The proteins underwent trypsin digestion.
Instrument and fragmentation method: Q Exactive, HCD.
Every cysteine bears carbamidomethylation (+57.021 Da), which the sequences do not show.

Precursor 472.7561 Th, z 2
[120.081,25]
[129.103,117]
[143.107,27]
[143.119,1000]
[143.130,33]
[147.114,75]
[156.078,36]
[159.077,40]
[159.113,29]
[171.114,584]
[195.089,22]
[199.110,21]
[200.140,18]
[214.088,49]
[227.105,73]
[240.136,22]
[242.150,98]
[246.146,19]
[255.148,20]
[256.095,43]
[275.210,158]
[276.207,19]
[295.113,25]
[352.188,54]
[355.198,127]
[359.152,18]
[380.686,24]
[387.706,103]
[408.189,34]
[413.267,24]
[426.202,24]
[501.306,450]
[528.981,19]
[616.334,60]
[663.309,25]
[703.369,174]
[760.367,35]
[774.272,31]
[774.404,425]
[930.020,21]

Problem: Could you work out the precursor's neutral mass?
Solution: Neutral mass: 943.498 Da; formula: (m/z − 1.00728) × 2.

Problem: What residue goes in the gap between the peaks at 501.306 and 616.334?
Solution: That is a gap of 115.028, so it matches aspartate (D) (residue mass 115.027).

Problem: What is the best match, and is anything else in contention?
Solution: GLASDPEKK
Estimated confidence: very high
Not ruled out: n/a

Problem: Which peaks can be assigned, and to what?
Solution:
* 129.103 = y1-H2O
* 143.119 = a2
* 147.114 = y1
* 159.077 = internal AS
* 171.114 = b2
* 199.110 = internal PE-CO
* 227.105 = internal PE
* 242.150 = b3
* 275.210 = y2
* 352.188 = y6^2
* 355.198 = internal PEK
* 387.706 = y7^2
* 426.202 = b5-H2O
* 501.306 = y4
* 616.334 = y5
* 703.369 = y6
* 774.404 = y7

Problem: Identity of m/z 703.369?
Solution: The identity of the m/z 703.369 peak is y6: the last 6 residues (SDPEKK), charge 1+.

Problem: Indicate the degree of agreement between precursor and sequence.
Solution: Computed m/z 472.7560, giving +0.2 ppm error.

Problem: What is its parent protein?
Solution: Chlorophyll a-b binding protein, chloroplastic (AXG93_2284s1010, A0A176VRB8), residues 245 to 253.

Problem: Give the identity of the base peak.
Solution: mz=143.119; ion=a2; description=the first 2 residues (GL), charge 1+, minus CO